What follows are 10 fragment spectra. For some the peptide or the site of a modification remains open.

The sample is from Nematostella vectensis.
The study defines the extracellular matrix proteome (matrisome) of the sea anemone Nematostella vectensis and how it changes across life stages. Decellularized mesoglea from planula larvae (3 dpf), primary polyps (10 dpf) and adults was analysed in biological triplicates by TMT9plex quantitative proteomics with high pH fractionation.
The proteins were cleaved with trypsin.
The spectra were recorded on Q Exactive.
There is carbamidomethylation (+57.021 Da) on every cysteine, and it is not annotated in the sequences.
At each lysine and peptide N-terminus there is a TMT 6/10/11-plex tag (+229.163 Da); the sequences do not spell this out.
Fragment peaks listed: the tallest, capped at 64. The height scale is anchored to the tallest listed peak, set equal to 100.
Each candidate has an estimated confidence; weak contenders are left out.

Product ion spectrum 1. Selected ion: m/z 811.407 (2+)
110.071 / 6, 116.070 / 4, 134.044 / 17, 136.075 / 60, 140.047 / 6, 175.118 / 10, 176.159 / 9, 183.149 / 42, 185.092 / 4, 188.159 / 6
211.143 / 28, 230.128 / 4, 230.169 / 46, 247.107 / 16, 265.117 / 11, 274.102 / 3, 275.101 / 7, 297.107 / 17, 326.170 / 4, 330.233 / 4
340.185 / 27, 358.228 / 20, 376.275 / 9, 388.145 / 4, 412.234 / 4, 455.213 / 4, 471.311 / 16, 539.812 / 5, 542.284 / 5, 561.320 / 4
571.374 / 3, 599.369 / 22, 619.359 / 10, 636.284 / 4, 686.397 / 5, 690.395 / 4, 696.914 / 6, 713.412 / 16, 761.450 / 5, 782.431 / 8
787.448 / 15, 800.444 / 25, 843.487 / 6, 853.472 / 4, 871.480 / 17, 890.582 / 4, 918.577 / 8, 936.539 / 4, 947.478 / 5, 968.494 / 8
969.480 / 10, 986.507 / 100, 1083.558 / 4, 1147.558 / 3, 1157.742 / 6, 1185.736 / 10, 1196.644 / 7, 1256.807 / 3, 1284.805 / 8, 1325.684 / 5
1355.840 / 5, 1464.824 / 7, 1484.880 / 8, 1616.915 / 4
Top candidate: QLQNSADPIEYD
Conf.: probable, 90%
Could also be: none
Residues whose order the peaks leave open: none
Interpreted peaks: [(134.044, "y1"), (297.107, "y2"), (636.284, "y5"), (358.228, "b1"), (471.311, "b2"), (599.369, "b3"), (713.412, "b4"), (800.444, "b5"), (871.480, "b6"), (986.507, "b7"), (1083.558, "b8"), (1196.644, "b9"), (1325.684, "b10"), (782.431, "b5-H2O"), (853.472, "b6-H2O"), (968.494, "b7-H2O"), (969.480, "b7-NH3"), (330.233, "a1"), (571.374, "a3"), (843.487, "a6"), (183.149, "internal PI-CO"), (211.143, "internal PI"), (274.102, "internal SAD"), (326.170, "internal DPI"), (340.185, "internal PIE"), (388.145, "internal NSAD"), (455.213, "internal DPIE"), (136.075, "imm Y"), (230.169, "cleaved tag")]

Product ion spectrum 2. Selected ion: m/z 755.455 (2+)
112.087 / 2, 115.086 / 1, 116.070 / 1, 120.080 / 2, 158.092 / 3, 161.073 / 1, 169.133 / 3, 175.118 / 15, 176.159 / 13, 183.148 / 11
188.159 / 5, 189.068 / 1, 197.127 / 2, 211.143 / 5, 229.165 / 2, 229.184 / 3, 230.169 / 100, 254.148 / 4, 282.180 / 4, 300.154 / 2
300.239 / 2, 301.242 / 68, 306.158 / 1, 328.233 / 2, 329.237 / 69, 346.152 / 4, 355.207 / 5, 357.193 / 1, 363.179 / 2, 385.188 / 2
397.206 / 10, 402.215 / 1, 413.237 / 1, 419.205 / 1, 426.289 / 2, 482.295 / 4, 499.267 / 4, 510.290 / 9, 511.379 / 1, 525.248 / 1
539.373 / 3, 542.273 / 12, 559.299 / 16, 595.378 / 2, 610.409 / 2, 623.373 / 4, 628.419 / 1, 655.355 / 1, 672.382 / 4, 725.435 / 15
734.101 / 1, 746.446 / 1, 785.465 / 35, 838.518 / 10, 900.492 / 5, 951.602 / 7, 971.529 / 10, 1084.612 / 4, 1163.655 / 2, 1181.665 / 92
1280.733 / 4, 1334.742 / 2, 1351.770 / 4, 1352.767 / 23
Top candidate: VPIADLIPVGMR
Conf.: favoured, 75%
Could also be: something else - outside chance, 25%
Interpreted peaks: [(175.118, "y1"), (306.158, "y2"), (363.179, "y3"), (559.299, "y5"), (672.382, "y6"), (785.465, "y7"), (900.492, "y8"), (971.529, "y9"), (1084.612, "y10"), (1181.665, "y11"), (329.237, "b1"), (426.289, "b2"), (539.373, "b3"), (610.409, "b4"), (725.435, "b5"), (838.518, "b6"), (951.602, "b7"), (158.092, "y1-NH3"), (346.152, "y3-NH3"), (542.273, "y5-NH3"), (655.355, "y6-NH3"), (1163.655, "y11-H2O"), (301.242, "a1"), (511.379, "a3"), (746.446, "prec-H2O^2"), (161.073, "internal GM-CO"), (169.133, "internal PV-CO"), (183.148, "internal PI-CO"), (189.068, "internal GM"), (197.127, "internal PV"), (211.143, "internal PI"), (254.148, "internal PVG"), (282.180, "internal PIA"), (300.154, "internal IAD"), (385.188, "internal PVGM"), (397.206, "internal PIAD"), (413.237, "internal IADL"), (510.290, "internal PIADL"), (623.373, "internal PIADLI"), (112.087, "imm R-NH3"), (230.169, "cleaved tag")]

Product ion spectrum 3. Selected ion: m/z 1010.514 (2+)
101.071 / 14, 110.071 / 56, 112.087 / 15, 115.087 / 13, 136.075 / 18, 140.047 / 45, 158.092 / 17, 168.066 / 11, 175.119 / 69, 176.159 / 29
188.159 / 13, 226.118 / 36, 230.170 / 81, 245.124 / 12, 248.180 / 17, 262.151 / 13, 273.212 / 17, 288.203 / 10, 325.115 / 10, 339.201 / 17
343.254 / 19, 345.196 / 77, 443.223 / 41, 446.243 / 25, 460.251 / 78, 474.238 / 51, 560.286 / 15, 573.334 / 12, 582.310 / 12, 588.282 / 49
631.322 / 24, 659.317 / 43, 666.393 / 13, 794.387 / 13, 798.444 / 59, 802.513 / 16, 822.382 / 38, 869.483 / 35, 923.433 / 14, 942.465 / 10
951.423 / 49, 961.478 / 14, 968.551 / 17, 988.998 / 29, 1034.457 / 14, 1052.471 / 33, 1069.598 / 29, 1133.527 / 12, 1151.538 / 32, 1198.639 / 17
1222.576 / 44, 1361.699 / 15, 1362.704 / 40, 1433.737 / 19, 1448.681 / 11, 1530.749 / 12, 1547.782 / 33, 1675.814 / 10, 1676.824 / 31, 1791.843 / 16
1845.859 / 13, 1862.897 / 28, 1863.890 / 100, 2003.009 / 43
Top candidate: DENAYETVAPQIPTSR
Conf.: secure, 99%
Could also be: none
Residues whose order the peaks leave open: P10-Q11, P13-T14
Interpreted peaks: [(175.119, "y1"), (262.151, "y2"), (460.251, "y4"), (573.334, "y5"), (798.444, "y7"), (869.483, "y8"), (968.551, "y9"), (1069.598, "y10"), (1198.639, "y11"), (1361.699, "y12"), (1675.814, "y15"), (345.196, "b1"), (474.238, "b2"), (588.282, "b3"), (659.317, "b4"), (822.382, "b5"), (951.423, "b6"), (1052.471, "b7"), (1151.538, "b8"), (1222.576, "b9"), (158.092, "y1-NH3"), (245.124, "y2-NH3"), (443.223, "y4-NH3"), (1034.457, "b7-H2O"), (1133.527, "b8-H2O"), (446.243, "a2"), (560.286, "a3"), (631.322, "a4"), (794.387, "a5"), (923.433, "a6"), (226.118, "internal PQ"), (339.201, "internal PQI"), (101.071, "imm Q"), (112.087, "imm R-NH3"), (136.075, "imm Y"), (230.170, "cleaved tag")]

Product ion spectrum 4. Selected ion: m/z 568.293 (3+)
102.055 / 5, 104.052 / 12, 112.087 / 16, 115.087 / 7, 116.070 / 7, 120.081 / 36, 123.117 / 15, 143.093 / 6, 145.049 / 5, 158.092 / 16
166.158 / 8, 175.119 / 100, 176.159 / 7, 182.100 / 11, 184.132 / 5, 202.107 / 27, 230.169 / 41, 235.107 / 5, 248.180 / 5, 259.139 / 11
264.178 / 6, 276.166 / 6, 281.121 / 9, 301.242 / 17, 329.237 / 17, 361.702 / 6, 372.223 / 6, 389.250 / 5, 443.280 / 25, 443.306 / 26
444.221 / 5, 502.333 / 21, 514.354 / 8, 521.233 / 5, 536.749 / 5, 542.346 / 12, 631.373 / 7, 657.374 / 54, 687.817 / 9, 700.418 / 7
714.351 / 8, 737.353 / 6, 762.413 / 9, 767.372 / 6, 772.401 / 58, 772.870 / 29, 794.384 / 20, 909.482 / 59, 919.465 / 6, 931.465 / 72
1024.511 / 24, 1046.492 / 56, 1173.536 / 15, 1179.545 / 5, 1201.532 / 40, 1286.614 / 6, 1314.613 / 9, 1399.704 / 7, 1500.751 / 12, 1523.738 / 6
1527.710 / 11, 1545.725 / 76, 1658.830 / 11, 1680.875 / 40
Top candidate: VNVDDFMEILTR with a sodium ion in place of a proton (+21.982 Da) (unlocalised)
Conf.: probable, 90%
Could also be: none
Interpreted peaks: [(175.119, "y1"), (276.166, "y2"), (389.250, "y3"), (502.333, "y4"), (931.465, "y7"), (1046.492, "y8"), (687.817, "y11^2"), (329.237, "b1"), (443.280, "b2"), (542.346, "b3"), (657.374, "b4"), (772.401, "b5"), (919.465, "b6"), (1201.532, "b8"), (1314.613, "b9"), (158.092, "y1-NH3"), (259.139, "y2-NH3"), (372.223, "y3-NH3"), (767.372, "y6-NH3"), (301.242, "a1"), (514.354, "a3"), (1173.536, "a8"), (1286.614, "a9"), (104.052, "imm M"), (112.087, "imm R-NH3"), (120.081, "imm F"), (230.169, "cleaved tag")]

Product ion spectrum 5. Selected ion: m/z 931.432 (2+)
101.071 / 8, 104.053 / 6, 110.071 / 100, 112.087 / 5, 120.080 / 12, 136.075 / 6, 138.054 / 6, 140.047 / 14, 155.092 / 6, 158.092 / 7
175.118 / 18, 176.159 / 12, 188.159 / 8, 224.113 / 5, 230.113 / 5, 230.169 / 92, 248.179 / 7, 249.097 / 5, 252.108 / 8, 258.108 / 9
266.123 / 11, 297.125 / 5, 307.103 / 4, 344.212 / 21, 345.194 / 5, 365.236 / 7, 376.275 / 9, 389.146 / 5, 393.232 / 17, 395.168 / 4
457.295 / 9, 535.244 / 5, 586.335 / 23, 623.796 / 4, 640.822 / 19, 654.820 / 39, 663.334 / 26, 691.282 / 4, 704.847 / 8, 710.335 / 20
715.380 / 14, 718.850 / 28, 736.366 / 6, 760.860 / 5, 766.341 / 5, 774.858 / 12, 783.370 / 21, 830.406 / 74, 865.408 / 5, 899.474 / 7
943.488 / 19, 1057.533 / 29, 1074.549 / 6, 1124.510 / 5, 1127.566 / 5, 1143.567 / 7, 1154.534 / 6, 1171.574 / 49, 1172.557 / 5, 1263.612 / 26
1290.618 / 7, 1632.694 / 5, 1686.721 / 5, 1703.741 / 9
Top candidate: NLEEDINNHQEMF
Conf.: secure, 99%
Could also be: none
Residues whose order the peaks leave open: M12-F13
Interpreted peaks: [(297.125, "y2"), (691.282, "y5"), (344.212, "b1"), (457.295, "b2"), (586.335, "b3"), (715.380, "b4"), (830.406, "b5"), (943.488, "b6"), (1057.533, "b7"), (1171.574, "b8"), (654.820, "b9^2"), (718.850, "b10^2"), (783.370, "b11^2"), (1290.618, "b9-H2O"), (710.335, "b10-NH3^2"), (774.858, "b11-NH3^2"), (224.113, "internal NH-CO"), (230.113, "internal QE-CO"), (252.108, "internal NH"), (258.108, "internal QE"), (266.123, "internal HQ"), (389.146, "internal QEM"), (395.168, "internal HQE"), (101.071, "imm Q"), (104.053, "imm M"), (110.071, "imm H"), (120.080, "imm F"), (230.169, "cleaved tag")]

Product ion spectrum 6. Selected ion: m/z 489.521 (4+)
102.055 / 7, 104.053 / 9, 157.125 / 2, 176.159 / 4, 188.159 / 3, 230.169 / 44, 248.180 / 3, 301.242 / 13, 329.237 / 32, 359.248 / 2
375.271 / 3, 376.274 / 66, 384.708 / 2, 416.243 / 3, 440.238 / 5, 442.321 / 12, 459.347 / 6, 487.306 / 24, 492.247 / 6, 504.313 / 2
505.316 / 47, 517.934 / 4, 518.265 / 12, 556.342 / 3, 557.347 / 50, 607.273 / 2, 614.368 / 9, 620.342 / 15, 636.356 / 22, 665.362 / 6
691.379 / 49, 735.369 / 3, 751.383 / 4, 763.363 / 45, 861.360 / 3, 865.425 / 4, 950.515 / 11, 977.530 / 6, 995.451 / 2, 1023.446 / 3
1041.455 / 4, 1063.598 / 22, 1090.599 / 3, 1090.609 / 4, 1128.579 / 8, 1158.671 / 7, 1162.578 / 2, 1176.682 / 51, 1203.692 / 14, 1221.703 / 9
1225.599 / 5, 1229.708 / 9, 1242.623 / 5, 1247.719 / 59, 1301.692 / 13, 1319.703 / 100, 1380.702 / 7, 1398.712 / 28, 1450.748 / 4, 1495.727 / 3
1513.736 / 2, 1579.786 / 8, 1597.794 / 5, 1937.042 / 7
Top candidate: VIDGVNLLIDMEK, carrying a calcium ion in place of two protons (+37.947 Da) at an undetermined site
Conf.: probable, 90%
Could also be: none
Interpreted peaks: [(376.274, "y1"), (505.316, "y2"), (636.356, "y3"), (1128.579, "y7"), (1242.623, "y8"), (1398.712, "y10"), (1513.736, "y11"), (329.237, "b1"), (442.321, "b2"), (557.347, "b3"), (614.368, "b4"), (1319.703, "b10"), (1450.748, "b11"), (1579.786, "b12"), (359.248, "y1-NH3"), (487.306, "y2-H2O"), (1225.599, "y8-NH3"), (1380.702, "y10-H2O"), (1495.727, "y11-H2O"), (1301.692, "b10-H2O"), (301.242, "a1"), (102.055, "imm E"), (104.053, "imm M"), (230.169, "cleaved tag")]

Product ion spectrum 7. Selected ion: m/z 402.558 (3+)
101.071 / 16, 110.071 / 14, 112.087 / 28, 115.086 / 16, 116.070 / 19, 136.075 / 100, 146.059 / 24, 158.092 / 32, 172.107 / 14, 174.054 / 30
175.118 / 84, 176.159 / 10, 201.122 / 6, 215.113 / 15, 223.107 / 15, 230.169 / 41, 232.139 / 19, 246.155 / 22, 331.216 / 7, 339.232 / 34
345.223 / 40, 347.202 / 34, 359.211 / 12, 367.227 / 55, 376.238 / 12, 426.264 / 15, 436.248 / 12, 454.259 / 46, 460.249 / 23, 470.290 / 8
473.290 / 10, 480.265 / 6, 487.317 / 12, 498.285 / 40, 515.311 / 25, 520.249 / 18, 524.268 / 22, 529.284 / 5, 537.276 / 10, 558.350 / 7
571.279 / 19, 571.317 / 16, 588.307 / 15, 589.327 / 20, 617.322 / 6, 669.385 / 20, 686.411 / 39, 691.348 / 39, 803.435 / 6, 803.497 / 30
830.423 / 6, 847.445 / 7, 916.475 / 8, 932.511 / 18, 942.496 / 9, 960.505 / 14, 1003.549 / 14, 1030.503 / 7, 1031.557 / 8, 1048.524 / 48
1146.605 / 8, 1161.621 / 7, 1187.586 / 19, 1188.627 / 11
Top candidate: ERPGW(+3.99)TAR
Conf.: probable, 90%
Could also be: none
Residues whose order the peaks leave open: P3-G4
Interpreted peaks: [(175.118, "y1"), (246.155, "y2"), (347.202, "y3"), (537.276, "y4"), (691.348, "y6"), (847.445, "y7"), (359.211, "b1"), (515.311, "b2"), (669.385, "b4"), (960.505, "b6"), (158.092, "y1-NH3"), (520.249, "y4-NH3"), (830.423, "y7-NH3"), (498.285, "b2-NH3"), (942.496, "b6-H2O"), (331.216, "a1"), (487.317, "a2"), (932.511, "a6"), (112.087, "imm R-NH3"), (230.169, "cleaved tag")]

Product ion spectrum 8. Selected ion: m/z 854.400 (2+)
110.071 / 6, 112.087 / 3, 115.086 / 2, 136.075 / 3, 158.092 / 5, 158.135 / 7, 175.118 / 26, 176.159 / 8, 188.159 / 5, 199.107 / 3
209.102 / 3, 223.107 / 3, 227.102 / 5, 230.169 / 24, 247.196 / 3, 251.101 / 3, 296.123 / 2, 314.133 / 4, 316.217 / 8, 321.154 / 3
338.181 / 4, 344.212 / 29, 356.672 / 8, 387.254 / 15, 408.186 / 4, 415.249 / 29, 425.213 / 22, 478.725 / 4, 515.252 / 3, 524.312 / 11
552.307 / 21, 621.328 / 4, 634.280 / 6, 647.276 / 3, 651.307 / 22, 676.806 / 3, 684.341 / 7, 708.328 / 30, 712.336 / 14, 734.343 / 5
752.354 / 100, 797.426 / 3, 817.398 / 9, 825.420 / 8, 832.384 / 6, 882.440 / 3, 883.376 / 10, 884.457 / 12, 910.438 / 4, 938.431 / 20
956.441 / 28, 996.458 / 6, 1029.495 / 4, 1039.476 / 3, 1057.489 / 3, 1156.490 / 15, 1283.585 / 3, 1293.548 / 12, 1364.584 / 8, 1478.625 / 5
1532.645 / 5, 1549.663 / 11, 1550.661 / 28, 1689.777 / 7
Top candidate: no confident match

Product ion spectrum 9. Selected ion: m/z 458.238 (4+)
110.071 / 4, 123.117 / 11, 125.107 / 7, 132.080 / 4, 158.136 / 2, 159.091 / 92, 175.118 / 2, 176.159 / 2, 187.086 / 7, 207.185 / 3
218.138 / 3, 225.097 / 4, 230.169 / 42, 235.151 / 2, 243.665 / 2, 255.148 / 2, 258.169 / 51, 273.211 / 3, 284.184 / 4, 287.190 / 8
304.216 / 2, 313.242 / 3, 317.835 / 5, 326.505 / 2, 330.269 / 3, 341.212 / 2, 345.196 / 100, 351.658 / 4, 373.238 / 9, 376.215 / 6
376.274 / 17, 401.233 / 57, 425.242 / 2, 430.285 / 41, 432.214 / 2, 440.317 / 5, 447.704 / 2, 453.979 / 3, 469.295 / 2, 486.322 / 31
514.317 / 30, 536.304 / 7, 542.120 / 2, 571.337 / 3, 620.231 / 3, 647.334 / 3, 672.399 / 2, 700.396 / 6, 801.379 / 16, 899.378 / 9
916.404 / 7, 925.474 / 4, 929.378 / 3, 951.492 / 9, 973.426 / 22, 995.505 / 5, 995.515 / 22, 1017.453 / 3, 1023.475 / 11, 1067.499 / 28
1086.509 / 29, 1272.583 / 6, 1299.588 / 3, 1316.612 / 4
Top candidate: GNIWLTDVQCK plus a calcium ion in place of two protons (+37.947 Da), site not determined
Conf.: probable, 90%
Could also be: none
Interpreted peaks: [(376.274, "y1"), (536.304, "y2"), (916.404, "y5"), (1017.453, "y6"), (1316.612, "y8"), (287.190, "b1"), (401.233, "b2"), (514.317, "b3"), (700.396, "b4"), (1067.499, "b7"), (647.334, "y3-NH3"), (899.378, "y5-NH3"), (1299.588, "y8-NH3"), (373.238, "a2"), (486.322, "a3"), (672.399, "a4"), (453.979, "prec-NH3^4"), (159.091, "imm W"), (230.169, "cleaved tag")]

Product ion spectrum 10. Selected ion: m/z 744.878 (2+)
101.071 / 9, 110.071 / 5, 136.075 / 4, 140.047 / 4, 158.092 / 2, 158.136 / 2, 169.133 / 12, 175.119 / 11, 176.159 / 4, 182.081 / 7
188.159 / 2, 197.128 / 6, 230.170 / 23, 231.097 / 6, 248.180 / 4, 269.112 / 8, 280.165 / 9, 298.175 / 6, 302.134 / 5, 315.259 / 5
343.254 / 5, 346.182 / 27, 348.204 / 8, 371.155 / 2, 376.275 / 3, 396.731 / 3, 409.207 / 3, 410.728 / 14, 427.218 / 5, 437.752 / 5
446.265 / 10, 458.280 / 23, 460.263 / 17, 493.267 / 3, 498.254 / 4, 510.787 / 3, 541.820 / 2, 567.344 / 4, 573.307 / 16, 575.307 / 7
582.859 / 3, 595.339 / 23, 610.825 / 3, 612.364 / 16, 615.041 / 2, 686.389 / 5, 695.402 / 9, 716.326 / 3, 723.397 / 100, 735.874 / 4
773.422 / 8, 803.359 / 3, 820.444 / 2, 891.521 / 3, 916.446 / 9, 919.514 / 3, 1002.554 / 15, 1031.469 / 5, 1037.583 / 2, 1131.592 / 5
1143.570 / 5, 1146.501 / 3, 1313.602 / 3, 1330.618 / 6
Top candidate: IDHQPVTEASY
Conf.: secure, 99%
Could also be: none
Residues whose order the peaks leave open: none
Interpreted peaks: [(182.081, "y1"), (269.112, "y2"), (1031.469, "y9"), (1146.501, "y10"), (343.254, "b1"), (458.280, "b2"), (595.339, "b3"), (723.397, "b4"), (820.444, "b5"), (410.728, "b5^2"), (919.514, "b6"), (460.263, "b6^2"), (510.787, "b7^2"), (575.307, "b8^2"), (610.825, "b9^2"), (1002.554, "b7-H2O"), (1131.592, "b8-H2O"), (315.259, "a1"), (567.344, "a3"), (695.402, "a4"), (891.521, "a6"), (735.874, "prec-H2O^2"), (169.133, "internal PV-CO"), (197.128, "internal PV"), (231.097, "internal TE"), (280.165, "internal PVT-H2O"), (298.175, "internal PVT"), (302.134, "internal TEA"), (427.218, "internal PVTE"), (498.254, "internal PVTEA"), (101.071, "imm Q"), (110.071, "imm H"), (136.075, "imm Y"), (230.170, "cleaved tag")]